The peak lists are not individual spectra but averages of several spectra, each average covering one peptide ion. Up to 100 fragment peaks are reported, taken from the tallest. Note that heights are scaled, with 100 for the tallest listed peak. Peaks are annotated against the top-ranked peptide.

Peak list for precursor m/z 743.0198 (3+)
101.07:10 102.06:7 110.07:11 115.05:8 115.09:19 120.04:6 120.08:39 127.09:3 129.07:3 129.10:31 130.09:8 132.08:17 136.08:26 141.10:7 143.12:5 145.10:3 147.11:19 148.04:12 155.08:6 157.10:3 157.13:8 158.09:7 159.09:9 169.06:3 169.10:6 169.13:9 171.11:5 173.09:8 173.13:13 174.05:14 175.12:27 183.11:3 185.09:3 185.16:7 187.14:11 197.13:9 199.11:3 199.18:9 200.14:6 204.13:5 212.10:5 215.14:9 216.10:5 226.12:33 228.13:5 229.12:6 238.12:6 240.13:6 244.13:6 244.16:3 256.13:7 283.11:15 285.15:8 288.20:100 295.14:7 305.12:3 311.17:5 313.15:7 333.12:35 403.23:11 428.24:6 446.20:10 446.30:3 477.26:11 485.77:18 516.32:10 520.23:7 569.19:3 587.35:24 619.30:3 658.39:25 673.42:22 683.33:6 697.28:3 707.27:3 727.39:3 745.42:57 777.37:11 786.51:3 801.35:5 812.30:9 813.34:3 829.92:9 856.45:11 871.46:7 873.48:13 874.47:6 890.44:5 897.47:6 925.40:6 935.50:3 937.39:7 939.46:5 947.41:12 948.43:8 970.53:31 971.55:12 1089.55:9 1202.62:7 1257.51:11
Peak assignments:
Q immonium	101.07
E immonium	102.06
F immonium	120.08
y1-17	158.09
W immonium	159.09
a2	173.13
y1	175.12
b2-18	183.11
y5	520.23
y6	619.30
y8	777.37
Hits:
1) TVFEWVTN[Deamidated]SLGSQGTVC[Carbamidomethyl]AGGR	60%

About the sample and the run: This sample is of Escherichia coli origin. Ions fragmented via HCD.